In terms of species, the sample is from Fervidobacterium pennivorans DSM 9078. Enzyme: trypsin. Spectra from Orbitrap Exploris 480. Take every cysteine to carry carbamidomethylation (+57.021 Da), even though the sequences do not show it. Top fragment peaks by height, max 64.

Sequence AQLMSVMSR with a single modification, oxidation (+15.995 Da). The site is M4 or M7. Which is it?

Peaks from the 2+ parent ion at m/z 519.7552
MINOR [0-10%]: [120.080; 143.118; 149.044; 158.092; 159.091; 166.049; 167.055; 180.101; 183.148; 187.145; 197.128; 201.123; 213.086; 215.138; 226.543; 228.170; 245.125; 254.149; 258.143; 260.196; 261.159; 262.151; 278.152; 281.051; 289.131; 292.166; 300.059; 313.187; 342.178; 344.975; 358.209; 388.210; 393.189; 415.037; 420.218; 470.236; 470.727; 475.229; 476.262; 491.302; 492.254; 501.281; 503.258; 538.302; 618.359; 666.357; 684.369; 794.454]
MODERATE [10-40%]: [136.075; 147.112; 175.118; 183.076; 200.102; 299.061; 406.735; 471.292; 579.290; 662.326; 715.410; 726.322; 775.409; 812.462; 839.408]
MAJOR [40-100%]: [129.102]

y3 at 393.189, y4 at 492.254 and y5 at 579.290 will fit M4 but will not fit M7. The modified site is M4, giving AQLM[Oxidation]SVMSR.

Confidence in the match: 99%
Annotation:
200.10,b2
775.41,y7-CH4SO
579.29,y5
839.41,y7
175.12,y1
662.33,y6-CH4SO
183.08,b2-NH3
726.32,y6
393.19,y3
492.25,y4
313.19,b3
245.13,y2-NH3
475.23,y4-NH3
262.15,y2
158.09,y1-NH3